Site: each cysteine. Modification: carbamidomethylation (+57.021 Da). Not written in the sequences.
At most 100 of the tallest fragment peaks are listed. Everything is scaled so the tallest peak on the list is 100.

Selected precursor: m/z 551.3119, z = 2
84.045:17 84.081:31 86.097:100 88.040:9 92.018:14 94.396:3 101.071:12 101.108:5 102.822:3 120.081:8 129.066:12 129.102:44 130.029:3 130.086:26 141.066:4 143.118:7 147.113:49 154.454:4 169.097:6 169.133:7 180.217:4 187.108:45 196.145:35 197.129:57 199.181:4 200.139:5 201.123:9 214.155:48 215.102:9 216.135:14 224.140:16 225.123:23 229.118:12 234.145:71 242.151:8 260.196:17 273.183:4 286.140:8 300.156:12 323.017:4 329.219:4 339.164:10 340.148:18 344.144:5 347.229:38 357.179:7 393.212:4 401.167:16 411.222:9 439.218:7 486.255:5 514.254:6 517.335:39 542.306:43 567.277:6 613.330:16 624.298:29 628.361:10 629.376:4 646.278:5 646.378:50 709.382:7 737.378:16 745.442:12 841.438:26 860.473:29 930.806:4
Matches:
* QLDVEGILSK (confident)
Modifications: none
Calculated mass: 1100.6077 Da
Precursor error: +1.4 ppm
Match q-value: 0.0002
Protein match: Dystrophin (DMD, Q5GN48)
Protein positions: 2365-2374
Order not shown by the fragments: Q1-L2, G6-I7
Annotated peaks:
  84.05 imm E-H2O
  84.08 imm K-NH3
  86.10 imm L/I
  88.04 imm D
  101.07 a1+
  101.11 imm K
  129.10 y1-H2O+
  130.09 y1-NH3+
  147.11 y1+
  187.11 int DV-CO
  201.12 int LS
  214.16 a2+
  215.10 int DV
  216.14 y2-H2O+
  224.14 b2-H2O+
  225.12 b2-NH3+
  229.12 int LD
  234.15 y2+
  242.15 b2+
  286.14 int VEG
  300.16 int EGI
  329.22 y3-H2O+
  339.16 b3-H2O+
  340.15 b3-NH3+
  344.14 int DVE
  347.23 y3+
  357.18 b3+
  401.17 int DVEG
  439.22 b4-NH3+
  517.34 y5+
  542.31 precursor-H2O++
  567.28 b5-H2O+
  624.30 b6-H2O+
  628.36 y6-H2O+
  646.38 y6+
  737.38 b7-H2O+
  745.44 y7+
  860.47 y8+

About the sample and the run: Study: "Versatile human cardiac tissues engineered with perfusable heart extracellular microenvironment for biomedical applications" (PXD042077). Origin (species): Sus scrofa domesticus. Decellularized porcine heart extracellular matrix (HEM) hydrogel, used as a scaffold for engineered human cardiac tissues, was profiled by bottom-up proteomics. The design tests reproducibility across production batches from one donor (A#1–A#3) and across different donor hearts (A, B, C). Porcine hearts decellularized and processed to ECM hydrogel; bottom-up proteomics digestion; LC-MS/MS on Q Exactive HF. Recorded for this sample: material: decellularized heart extracellular matrix hydrogel. The peptides result from digestion with trypsin. The fragmentation method was HCD, and the measurements were made on Q Exactive HF.